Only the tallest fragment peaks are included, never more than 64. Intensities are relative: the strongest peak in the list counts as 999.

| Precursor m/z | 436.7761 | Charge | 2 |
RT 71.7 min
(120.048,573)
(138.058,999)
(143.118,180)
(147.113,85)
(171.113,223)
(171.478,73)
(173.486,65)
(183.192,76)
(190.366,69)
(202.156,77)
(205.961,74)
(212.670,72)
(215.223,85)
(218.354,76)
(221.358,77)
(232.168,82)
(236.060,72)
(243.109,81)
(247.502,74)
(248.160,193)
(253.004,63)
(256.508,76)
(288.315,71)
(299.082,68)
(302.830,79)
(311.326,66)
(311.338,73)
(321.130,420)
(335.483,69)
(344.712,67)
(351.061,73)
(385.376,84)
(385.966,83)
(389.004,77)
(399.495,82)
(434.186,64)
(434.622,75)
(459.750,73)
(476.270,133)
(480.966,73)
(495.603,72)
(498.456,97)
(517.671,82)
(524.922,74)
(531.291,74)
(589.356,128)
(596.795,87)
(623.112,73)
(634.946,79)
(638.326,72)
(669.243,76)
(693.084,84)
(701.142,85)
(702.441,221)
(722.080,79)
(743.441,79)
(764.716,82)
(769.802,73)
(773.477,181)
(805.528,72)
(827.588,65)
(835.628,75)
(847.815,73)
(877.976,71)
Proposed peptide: VALLLDTK, probability 99%
Mods: none
Calculated monoisotopic mass: 871.5379 Da
Precursor mass error: -0.3 ppm
Intensity explained: 18%
Cleavages seen: 6 of 7
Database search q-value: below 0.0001
From protein: Pyruvate kinase (CHLRE_03g144847v5, A0A2K3DV78)
Protein positions: 1361-1368
Protein's organism: Chlamydomonas reinhardtii
Stretches of unproven order: L5-D6
Labelled peaks: 143.12 a2+; 147.11 y1+; 171.11 b2+; 248.16 y2+; 476.27 y4+; 589.36 y5+; 702.44 y6+; 773.48 y7+

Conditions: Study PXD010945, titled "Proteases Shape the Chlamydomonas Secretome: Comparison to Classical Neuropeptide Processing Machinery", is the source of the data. Organism: Chlamydomonas reinhardtii. Sample conditions: material: soluble secretome of mating gametes; extract: SDS-PAGE gel slice, tryptic digest. The sample was digested using trypsin. Tandem mass spectra were obtained on Orbitrap Fusion.